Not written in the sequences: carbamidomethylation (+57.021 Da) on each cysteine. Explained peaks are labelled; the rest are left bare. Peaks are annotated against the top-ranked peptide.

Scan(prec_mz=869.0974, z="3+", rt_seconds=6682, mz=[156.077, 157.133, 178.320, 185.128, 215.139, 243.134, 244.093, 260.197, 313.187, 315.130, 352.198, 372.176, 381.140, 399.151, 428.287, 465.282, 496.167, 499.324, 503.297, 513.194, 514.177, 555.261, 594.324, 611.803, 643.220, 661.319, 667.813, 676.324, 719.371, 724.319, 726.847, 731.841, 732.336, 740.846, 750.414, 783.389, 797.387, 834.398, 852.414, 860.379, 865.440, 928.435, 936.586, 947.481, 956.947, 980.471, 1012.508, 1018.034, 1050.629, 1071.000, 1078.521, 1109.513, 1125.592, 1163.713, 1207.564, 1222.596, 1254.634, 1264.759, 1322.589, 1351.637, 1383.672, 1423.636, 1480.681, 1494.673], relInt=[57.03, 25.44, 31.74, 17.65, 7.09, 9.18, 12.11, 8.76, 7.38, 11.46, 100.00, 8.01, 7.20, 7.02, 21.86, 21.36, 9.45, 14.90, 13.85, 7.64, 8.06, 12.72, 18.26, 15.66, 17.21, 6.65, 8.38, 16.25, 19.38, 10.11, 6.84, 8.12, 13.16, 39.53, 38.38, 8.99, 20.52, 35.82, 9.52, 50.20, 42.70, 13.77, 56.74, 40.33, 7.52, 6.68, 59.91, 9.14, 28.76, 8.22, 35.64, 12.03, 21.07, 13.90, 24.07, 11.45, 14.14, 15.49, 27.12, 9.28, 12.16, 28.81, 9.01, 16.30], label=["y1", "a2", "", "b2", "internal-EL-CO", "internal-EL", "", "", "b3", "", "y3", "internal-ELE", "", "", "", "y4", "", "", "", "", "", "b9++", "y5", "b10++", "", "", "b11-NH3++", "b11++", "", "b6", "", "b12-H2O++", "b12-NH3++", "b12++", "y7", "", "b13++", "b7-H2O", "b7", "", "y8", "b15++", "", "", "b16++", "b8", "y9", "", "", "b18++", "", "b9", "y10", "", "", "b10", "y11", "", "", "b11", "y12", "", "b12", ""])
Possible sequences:
#1 AIQCHNKQELEELFDGVELPVH - secure, 99%
Chemical formula: C114H177N31O37S
Monoisotopic mass: 2604.2642 Da
Intensity explained: 57%
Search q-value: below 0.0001
Measured neutral mass: 2604.270 Da
Order taken from the database: A1-I2, C4-N6, P20-V21
Apparently also in the isolation window: LAASMTLNPQLVAPIAK (2+, m/z 869.50): y4 428.287, y5 499.324, y9 936.586, y10 1050.629, y11 1163.713, y12 1264.759

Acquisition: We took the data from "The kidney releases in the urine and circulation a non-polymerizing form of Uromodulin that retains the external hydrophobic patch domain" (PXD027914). Experimental condition: organism: Homo sapiens; method: Orbitrap Fusion Lumos, trypsin digest, EThcD. Proteins were subjected to digestion with trypsin. MS2 fragmentation method: HCD.